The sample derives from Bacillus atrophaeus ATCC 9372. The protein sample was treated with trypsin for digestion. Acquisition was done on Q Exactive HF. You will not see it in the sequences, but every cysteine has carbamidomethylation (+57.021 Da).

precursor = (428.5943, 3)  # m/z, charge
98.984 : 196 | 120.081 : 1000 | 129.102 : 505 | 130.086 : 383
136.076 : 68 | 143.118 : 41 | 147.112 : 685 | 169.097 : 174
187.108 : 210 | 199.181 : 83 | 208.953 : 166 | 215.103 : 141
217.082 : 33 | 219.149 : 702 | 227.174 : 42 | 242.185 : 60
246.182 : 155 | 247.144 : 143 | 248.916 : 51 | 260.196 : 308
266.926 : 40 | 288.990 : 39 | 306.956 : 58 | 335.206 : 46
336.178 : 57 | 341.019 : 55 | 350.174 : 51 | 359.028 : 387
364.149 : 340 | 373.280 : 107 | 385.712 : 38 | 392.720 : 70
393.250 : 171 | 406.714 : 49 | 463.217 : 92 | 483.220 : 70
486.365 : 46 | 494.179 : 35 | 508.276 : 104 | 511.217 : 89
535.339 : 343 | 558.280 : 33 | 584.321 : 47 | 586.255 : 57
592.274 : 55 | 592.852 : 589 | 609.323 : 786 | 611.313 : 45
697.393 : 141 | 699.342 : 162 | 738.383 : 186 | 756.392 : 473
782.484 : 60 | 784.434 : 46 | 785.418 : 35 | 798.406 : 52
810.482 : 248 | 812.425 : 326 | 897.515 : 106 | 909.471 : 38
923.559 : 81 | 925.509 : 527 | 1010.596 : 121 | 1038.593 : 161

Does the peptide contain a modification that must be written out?
No, none to report.

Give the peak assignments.
147.112 (y1 +K), 260.196 (y2 +I), 373.280 (y3 +L), 486.365 (y4 +L), 535.339 (y9++), 592.852 (y10++ +D), 215.103 (b2 +VD), 798.406 (b7), 129.102 (y1-H2O), 130.086 (y1-NH3), 242.185 (y2-H2O), 187.108 (a2)

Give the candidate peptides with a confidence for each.
VDAERNLLLIK
P(correct): 99%
Apparently also in the isolation window: VFTDFVK [z=2] - 246.182 (y2), 247.144 (b2), 393.250 (y3), 463.217 (b4), 508.276 (y4), 609.323 (y5), 756.392 (y6)